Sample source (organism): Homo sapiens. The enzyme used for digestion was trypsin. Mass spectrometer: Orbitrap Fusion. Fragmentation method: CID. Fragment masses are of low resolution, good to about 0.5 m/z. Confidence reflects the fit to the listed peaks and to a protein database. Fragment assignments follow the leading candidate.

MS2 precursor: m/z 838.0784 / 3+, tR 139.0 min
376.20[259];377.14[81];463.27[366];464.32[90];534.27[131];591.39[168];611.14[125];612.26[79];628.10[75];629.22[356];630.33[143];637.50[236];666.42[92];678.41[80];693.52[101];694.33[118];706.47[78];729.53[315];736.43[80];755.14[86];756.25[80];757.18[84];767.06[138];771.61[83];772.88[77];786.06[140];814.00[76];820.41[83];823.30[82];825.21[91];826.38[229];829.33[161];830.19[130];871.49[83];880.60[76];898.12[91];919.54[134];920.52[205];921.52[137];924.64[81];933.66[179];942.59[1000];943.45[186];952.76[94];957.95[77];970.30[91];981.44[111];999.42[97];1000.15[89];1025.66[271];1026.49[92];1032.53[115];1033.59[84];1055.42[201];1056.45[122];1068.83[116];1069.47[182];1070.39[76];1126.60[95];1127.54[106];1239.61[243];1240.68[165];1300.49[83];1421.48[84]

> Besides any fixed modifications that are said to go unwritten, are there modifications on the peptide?
Yes, the following: a TMT 6/10/11-plex tag on K21.

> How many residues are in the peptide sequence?
It contains 21 residues.

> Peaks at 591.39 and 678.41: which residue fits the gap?
A difference of 87.02 is observed; it matches serine (S), residue mass 87.03.

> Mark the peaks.
376.20 y1 +K(+229.16), 463.27 y2 +S, 534.27 y3 +A, 591.39 y4 +G, 678.41 y5 +S, 880.60 y7 +DS, 637.50 y10(2+) +DDY, 694.33 y11(2+) +I, 729.53 y12(2+) +A, 786.06 y13(2+) +I, 942.59 y16(2+) +PSE, 999.42 y17(2+) +I, 629.22 b5, 1055.42 b9, 1126.60 b10 +A, 1239.61 b11 +I, 1025.66 b19(2+), 1069.47 b20(2+) +S, 628.10 y10-H2O(2+), 377.14 y1+i, 464.32 y2+i, 630.33 b5+i, 1056.45 b9+i, 1240.68 b11+i

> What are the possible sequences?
{"LWSEIPSEIAIDDYDSSGASK(+229.16)": "99%"}

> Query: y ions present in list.
y1, y2, y3, y4, y5, y7, y10, y11, y12, y13, y16 and y17.

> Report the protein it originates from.
Inositol 1,4,5-trisphosphate-gated calcium channel ITPR1 (ITPR1, Q14643), residues 807 to 827.

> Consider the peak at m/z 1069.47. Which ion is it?
mz=1069.47; ion=b20(2+); description=the first 20 residues (LWSEIPSEIAIDDYDSSGAS), charge 2+

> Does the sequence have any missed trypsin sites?
Zero.